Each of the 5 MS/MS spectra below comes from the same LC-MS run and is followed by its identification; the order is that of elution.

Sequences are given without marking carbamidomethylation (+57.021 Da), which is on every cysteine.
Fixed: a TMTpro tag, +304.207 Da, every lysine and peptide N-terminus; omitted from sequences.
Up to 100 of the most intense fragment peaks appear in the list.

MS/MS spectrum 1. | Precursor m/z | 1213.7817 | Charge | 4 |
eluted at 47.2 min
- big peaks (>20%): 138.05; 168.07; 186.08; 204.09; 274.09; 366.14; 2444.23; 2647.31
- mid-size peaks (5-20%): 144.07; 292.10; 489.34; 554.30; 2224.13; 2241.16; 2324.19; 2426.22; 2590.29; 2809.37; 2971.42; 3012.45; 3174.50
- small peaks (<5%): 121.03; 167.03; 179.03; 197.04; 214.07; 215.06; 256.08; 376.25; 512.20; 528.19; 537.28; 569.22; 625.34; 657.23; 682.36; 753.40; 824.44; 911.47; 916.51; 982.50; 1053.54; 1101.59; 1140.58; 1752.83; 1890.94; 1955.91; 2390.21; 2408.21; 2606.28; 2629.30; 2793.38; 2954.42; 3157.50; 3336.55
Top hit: ALPGGTDNASAASAAGAPGPQR with an N-glycan of about 2611 Da, composition not settled, 90%
Observed mass: 4851.098 Da
Peak identities: 138.05 [HexNAc fragment]; 144.07 [HexNAc fragment]; 168.07 [HexNAc-2H2O]; 186.08 [HexNAc-H2O]; 204.09 [HexNAc]; 274.09 [NeuAc-H2O]; 292.10 [NeuAc]; 366.14 [HexHexNAc]; 376.25 [b1]; 489.34 [b2]; 528.19 [Hex2HexNAc]; 537.28 [y5-NH3]; 554.30 [y5]; 625.34 [y6]; 657.23 [HexHexNAcNeuAc]; 682.36 [y7]; 753.40 [y8]; 824.44 [y9]; 911.47 [y10]; 916.51 [b7]; 982.50 [y11]; 1053.54 [y12]; 1101.59 [b9]; 1140.58 [y13]; 1752.83 [y20]; 2241.16 [Y0]; 2444.23 [Y1]; 2647.31 [Y2]; 2809.37 [Y3]; 2971.42 [Y4]

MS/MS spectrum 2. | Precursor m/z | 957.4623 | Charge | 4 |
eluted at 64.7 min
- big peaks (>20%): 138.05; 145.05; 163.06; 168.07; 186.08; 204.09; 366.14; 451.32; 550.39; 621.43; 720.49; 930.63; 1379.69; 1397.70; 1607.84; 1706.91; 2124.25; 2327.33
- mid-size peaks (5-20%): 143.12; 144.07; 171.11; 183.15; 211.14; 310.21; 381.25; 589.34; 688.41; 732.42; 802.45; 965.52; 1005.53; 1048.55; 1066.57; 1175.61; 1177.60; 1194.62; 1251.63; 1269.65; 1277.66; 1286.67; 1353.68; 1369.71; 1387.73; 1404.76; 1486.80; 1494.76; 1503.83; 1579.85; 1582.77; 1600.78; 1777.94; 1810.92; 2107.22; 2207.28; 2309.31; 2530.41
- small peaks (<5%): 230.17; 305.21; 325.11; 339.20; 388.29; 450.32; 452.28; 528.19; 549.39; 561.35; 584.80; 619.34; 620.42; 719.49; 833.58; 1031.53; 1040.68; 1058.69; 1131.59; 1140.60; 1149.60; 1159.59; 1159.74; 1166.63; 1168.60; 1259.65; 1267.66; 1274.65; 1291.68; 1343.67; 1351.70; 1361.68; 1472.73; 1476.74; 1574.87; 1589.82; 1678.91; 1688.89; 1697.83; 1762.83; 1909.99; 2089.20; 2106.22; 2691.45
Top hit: FHVN[+1702.5813]YTQPLVAVK, 90%
Modifications: an N-glycan of composition HexNAc2Hex8 on N4
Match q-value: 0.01
Protein match: Sodium/potassium-transporting ATPase subunit beta-2 (Atp1b2, P13638)
Residues: 235-247
Observed mass: 3825.820 Da
Peak identities: 138.05 [HexNAc fragment]; 143.12 [VA-CO internal]; 144.07 [HexNAc fragment]; 168.07 [HexNAc-2H2O]; 171.11 [VA internal]; 183.15 [PL-CO internal]; 186.08 [HexNAc-H2O]; 204.09 [HexNAc]; 211.14 [PL internal]; 305.21 [intact tag]; 310.21 [PLV internal]; 339.20 [QPL internal]; 366.14 [HexHexNAc]; 381.25 [PLVA internal]; 451.32 [y1]; 452.28 [b1]; 528.19 [Hex2HexNAc]; 550.39 [y2]; 561.35 [a2]; 589.34 [b2]; 621.43 [y3]; 688.41 [b3]; 720.49 [y4]; 802.45 [b4]; 833.58 [y5]; 930.63 [y6]; 965.52 [b5]; 1048.55 [b6-H2O]; 1058.69 [y7]; 1066.57 [b6]; 1159.74 [y8]; 1166.63 [a7]; 1177.60 [b7-NH3]; 1194.62 [b7]; 1274.65 [b8-NH3]; 1291.68 [b8]; 1387.73 [b9-NH3]; 1404.76 [b9]; 1486.80 [b10-NH3]; 1503.83 [b10]; 1574.87 [b11]; 2124.25 [Y0]; 2327.33 [Y1]; 2530.41 [Y2]

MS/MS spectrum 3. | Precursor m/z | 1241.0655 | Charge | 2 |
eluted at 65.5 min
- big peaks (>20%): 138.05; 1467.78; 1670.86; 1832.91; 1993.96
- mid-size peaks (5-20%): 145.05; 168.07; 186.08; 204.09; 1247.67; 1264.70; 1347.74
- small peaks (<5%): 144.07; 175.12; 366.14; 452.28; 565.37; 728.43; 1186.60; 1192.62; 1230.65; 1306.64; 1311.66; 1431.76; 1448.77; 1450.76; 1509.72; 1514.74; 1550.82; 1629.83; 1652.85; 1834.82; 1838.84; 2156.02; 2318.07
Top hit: FLYN[+1216.4229]FTR, 90%
Modifications: an N-glycan of composition HexNAc2Hex5 on N4
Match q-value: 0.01
Protein match: Glutamate carboxypeptidase 2 (Folh1, P70627)
Residues: 75-81
Observed mass: 2480.116 Da
Peak identities: 138.05 [HexNAc fragment]; 144.07 [HexNAc fragment]; 168.07 [HexNAc-2H2O]; 175.12 [y1]; 186.08 [HexNAc-H2O]; 204.09 [HexNAc]; 366.14 [HexHexNAc]; 452.28 [b1]; 565.37 [b2]; 728.43 [b3]; 1264.70 [Y0]; 1467.78 [Y1]; 1670.86 [Y2]; 1832.91 [Y3]

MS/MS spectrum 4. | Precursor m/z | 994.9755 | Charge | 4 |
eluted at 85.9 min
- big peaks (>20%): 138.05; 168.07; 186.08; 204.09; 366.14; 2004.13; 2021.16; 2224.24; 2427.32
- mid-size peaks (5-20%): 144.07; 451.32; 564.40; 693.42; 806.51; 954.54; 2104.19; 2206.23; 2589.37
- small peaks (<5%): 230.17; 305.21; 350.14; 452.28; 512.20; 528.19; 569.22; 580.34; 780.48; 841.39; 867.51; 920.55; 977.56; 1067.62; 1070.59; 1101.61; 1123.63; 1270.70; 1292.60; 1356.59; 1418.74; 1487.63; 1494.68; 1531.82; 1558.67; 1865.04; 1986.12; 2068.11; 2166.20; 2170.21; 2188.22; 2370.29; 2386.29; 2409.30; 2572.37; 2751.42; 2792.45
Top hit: FQLLNFSSSELK with an N-glycan of about 1956 Da, composition not settled, 90%
Observed mass: 3975.873 Da
Peak identities: 138.05 [HexNAc fragment]; 144.07 [HexNAc fragment]; 168.07 [HexNAc-2H2O]; 186.08 [HexNAc-H2O]; 204.09 [HexNAc]; 305.21 [intact tag]; 366.14 [HexHexNAc]; 451.32 [y1]; 452.28 [b1]; 512.20 [HexHexNAcFuc]; 528.19 [Hex2HexNAc]; 564.40 [y2]; 580.34 [b2]; 693.42 [b3]; 780.48 [y4]; 806.51 [b4]; 867.51 [y5]; 920.55 [b5]; 954.54 [y6]; 1067.62 [b6]; 1101.61 [y7]; 2021.16 [Y0]; 2224.24 [Y1]; 2370.29 [Y1+Fuc]; 2427.32 [Y2]; 2589.37 [Y3]; 2751.42 [Y4]

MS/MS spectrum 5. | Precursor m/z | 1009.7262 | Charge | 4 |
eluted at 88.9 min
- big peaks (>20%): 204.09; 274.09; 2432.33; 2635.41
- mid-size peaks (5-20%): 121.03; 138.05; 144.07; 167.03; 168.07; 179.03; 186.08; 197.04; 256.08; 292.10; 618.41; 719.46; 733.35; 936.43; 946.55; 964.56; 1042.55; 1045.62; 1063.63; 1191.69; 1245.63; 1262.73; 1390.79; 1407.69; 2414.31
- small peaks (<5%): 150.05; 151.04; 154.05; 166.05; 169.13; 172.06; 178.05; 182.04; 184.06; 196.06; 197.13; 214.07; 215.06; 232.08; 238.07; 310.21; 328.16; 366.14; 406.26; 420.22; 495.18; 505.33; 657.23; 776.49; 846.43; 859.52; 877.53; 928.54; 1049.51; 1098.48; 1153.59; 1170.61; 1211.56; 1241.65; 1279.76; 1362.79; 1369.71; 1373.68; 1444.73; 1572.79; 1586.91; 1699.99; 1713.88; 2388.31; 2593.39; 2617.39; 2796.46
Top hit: TVLTGTSVQAQPVLPTDSASR with O-linked sugar of composition HexNAc2Hex2NeuAc3 (+1603.551 Da) (unlocalised), 90%
Observed mass: 4034.876 Da
Peak identities: 138.05 [HexNAc fragment]; 144.07 [HexNAc fragment]; 168.07 [HexNAc-2H2O]; 169.13 [PV-CO internal]; 186.08 [HexNAc-H2O]; 197.13 [PV internal]; 204.09 [HexNAc]; 274.09 [NeuAc-H2O]; 292.10 [NeuAc]; 310.21 [PVL internal]; 328.16 [QAQ internal]; 366.14 [HexHexNAc]; 406.26 [b1]; 420.22 [y4]; 505.33 [b2]; 618.41 [b3]; 657.23 [HexHexNAcNeuAc]; 719.46 [b4]; 733.35 [y7]; 776.49 [b5]; 846.43 [y8]; 859.52 [b6-H2O]; 877.53 [b6]; 946.55 [b7-H2O]; 964.56 [b7]; 1042.55 [y10]; 1045.62 [b8-H2O]; 1063.63 [b8]; 1153.59 [y11-NH3]; 1170.61 [y11]; 1191.69 [b9]; 1241.65 [y12]; 1262.73 [b10]; 1362.79 [a11]; 1369.71 [y13]; 1390.79 [b11]; 1586.91 [b13]; 1699.99 [b14]; 1713.88 [y17]; 2432.33 [Y0]; 2635.41 [Y1]

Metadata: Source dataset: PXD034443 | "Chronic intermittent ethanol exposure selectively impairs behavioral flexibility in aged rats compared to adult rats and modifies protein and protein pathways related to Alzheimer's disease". Derived from Rattus norvegicus. Experimental condition: material: hippocampus; time: young adult (8 weeks old at start); tmt mix: ethanol gavage and water gavage rats; fraction: 14. The sample was digested using trypsin. The mass spectrometer used for acquisition was Q Exactive HF.